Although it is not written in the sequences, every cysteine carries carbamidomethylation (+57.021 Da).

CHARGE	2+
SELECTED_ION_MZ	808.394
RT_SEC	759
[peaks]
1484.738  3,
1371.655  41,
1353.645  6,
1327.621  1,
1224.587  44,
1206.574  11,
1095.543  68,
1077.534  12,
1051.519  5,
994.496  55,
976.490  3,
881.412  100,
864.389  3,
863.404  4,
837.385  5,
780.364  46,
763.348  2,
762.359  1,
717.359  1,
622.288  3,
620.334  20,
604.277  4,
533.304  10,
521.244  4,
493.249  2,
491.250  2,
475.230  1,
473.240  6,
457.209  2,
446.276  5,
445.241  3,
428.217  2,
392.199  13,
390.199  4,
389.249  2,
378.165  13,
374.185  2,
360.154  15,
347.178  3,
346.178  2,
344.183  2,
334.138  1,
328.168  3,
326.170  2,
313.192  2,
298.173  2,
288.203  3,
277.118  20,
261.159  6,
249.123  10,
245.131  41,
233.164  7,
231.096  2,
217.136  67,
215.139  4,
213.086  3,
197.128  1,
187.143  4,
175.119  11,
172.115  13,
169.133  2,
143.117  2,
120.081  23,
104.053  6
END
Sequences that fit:
#1 MLFETLTCSSGTLR: 99%
Mods: only the fixed ones
Monoisotopic mass: 1614.7746 Da
Intensity explained: 93%
Cleavages seen: 13 of 13
Neutral mass: 1614.773 Da
Explained peaks:
immonium M 104.053
immonium F 120.081
y1 175.119
internal-TL-CO 187.143
internal-TL-H2O 197.128
internal-ET-H2O 213.086
internal-TL 215.139
a2 217.136
internal-ET 231.096
internal-LF-CO 233.164
b2 245.131
internal-FE-CO 249.123
internal-LF 261.159
internal-FE 277.118
y2 288.203
internal-ETL-H2O 326.170
internal-ETL 344.183
internal-FET-H2O 360.154
b3-H2O 374.185
internal-FET 378.165
y3 389.249
internal-LFE 390.199
b3 392.199
y4 446.276
internal-LFET 491.250
a4 493.249
b4 521.244
y5 533.304
b5-H2O 604.277
y6 620.334
b5 622.288
b6-H2O 717.359
y7-H2O 762.359
y7 780.364
y8-H2O 863.404
y8-NH3 864.389
y8 881.412
y9-H2O 976.490
y9 994.496
y10-H2O 1077.534
y10 1095.543
y11-H2O 1206.574
y11 1224.587
y12-H2O 1353.645
y12 1371.655
y13 1484.738

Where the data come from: Peptides were produced with trypsin as the protease. MS used: Orbitrap Fusion Lumos.